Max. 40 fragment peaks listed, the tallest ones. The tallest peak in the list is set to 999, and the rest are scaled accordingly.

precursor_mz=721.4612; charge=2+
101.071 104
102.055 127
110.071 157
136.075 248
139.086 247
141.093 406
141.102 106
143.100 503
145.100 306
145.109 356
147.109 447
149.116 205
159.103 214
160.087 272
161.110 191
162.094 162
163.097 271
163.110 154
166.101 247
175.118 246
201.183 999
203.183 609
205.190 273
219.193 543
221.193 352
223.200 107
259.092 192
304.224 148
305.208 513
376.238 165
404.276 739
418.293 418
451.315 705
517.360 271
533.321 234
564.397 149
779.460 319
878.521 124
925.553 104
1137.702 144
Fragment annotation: y1 +K[+304.2054] = 451.315, y2 +L = 564.397, y5 +FDV = 925.553, b1 +[+304.2054]-V = 404.276, b2 +L = 517.360, b4 +FD = 779.460, b5 +V = 878.521, whole tag = 305.208
Candidate: [+304.2054]-VLFDVLK[+304.2054] [confident]
PTMs: an iTRAQ 8-plex tag on the N-terminus and an iTRAQ 8-plex tag on K7
Molecular formula: C55[13C]14H116N14[15N]2O16
Theoretical neutral mass: 1440.9166 Da
Mass error: -6.0 ppm
Source protein: Putative oxidoreductase (MAE_11790, B0JSV7)
Location: 109-115
Protein's organism: Microcystis aeruginosa
Observed mass: 1440.908 Da
Stretches of unproven order: F3-D4

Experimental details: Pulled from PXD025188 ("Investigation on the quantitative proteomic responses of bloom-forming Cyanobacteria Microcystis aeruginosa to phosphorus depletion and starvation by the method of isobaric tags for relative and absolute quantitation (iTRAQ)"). The sample under study is from Microcystis aeruginosa. Sample conditions: strain: FACHB-905; material: cells; medium: BG-11 with varied phosphorus; time: 7 days; mixed conditions: phosphorus 5.4 mg/L (2 replicates), 0.054 mg/L (3 replicates), 0 mg/L (3 replicates); fraction: SCX fraction 7. Proteins were subjected to digestion with trypsin. Spectra were recorded on Q Exactive HF using HCD fragmentation.